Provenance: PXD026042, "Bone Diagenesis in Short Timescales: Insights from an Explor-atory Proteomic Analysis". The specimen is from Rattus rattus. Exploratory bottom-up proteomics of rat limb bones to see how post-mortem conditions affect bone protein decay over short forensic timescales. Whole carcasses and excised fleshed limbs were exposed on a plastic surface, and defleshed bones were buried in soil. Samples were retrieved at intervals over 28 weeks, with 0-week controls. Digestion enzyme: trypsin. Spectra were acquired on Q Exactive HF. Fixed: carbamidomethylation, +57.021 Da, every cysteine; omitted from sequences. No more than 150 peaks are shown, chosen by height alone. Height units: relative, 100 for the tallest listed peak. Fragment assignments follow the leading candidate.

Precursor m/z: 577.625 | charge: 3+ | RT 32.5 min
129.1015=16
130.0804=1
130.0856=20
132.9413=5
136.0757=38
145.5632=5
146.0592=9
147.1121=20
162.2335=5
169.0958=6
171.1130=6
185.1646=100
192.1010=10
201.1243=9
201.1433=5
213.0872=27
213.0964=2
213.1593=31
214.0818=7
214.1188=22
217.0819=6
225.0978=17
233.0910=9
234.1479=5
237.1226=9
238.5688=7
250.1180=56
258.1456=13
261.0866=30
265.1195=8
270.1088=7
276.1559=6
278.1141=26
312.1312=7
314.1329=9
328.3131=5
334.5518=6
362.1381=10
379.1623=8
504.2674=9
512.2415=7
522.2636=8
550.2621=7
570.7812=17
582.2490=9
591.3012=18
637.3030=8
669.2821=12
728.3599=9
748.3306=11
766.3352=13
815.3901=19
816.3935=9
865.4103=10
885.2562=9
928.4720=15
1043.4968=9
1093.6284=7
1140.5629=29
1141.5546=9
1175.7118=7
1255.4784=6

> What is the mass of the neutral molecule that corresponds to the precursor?
First m/z − 1.00728, then × 3: 1729.853 Da.

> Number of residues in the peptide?
It contains 15 residues.

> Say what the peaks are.
- y1, 147.1121
- y2, 276.1559
- y4, 504.2674
- y5, 591.3012
- y6, 728.3599
- y7, 815.3901
- y8, 928.4720
- y9, 1043.4968
- y9 2+, 522.2636
- b2, 213.1593
- b10, 1140.5629
- b10 2+, 570.7812
- y1-H2O, 129.1015
- y1-NH3, 130.0856
- y2-H2O, 258.1456
- a2, 185.1646
- internal-IS, 201.1243
- internal-PD, 213.0872
- internal-VN, 214.1188
- internal-SE, 217.0819
- internal-SH, 225.0978
- internal-YT-CO, 237.1226
- internal-NY-CO, 250.1180
- internal-YT, 265.1195
- internal-NY, 278.1141
- internal-SHS, 312.1312
- internal-TPD, 314.1329
- internal-NYT, 379.1623
- internal-PDISH, 550.2621
- imm(Y), 136.0757
- y7 iso1, 816.3935

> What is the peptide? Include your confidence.
IVNYTPDISHSEVEK
Match confidence: confident, 99%
Not ruled out: none

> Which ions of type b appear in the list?
b2 and b10.

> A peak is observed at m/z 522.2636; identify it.
The peak at m/z 522.2636 is the ion y9 2+, which here means the last 9 residues (DISHSEVEK), charge 2+.

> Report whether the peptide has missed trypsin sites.
There are none.

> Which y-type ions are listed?
y1, y2, y4, y5, y6, y7, y8 and y9.